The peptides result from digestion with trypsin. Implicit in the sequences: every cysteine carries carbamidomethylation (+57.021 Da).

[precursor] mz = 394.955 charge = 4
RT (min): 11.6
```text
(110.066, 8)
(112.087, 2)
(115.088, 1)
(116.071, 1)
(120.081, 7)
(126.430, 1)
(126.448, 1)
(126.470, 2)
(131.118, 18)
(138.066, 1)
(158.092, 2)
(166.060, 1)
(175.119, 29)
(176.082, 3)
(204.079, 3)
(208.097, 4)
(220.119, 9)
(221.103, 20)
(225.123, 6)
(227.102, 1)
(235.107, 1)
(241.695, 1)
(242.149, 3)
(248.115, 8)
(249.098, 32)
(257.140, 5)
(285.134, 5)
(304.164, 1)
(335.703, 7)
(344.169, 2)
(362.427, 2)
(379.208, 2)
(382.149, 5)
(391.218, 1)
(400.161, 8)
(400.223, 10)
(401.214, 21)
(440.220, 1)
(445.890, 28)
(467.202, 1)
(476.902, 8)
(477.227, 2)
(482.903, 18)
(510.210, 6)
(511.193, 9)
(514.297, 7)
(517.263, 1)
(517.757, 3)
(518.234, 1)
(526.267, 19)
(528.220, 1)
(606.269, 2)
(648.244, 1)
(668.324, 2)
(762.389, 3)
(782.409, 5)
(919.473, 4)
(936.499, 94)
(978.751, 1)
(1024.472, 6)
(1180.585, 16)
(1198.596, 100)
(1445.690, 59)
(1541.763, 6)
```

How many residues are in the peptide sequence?
The peptide has 12 residues.

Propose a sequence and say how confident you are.
LQHFDHERIPER (high)

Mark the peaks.
- Imm-R-NH3, 112.087
- Imm-F, 120.081
- y1-NH3, 158.092
- y1, 175.119
- b2-NH3, 225.123
- int PE, 227.102
- b2, 242.149
- int HF-CO, 257.140
- int HF, 285.134
- y2, 304.164
- y5^2, 335.703
- b3, 379.208
- y6-H2O^2, 391.218
- int HFD, 400.161
- y6^2, 400.223
- y3, 401.214
- y10^3, 445.890
- y4, 514.297
- y8-H2O^2, 517.263
- y8-NH3^2, 517.757
- parent^3, 526.267
- int QHFD, 528.220
- y10^2, 668.324
- y6-NH3, 782.409
- y7-NH3, 919.473
- y7, 936.499
- y9-H2O, 1180.585
- y9, 1198.596
- y11-H2O, 1445.690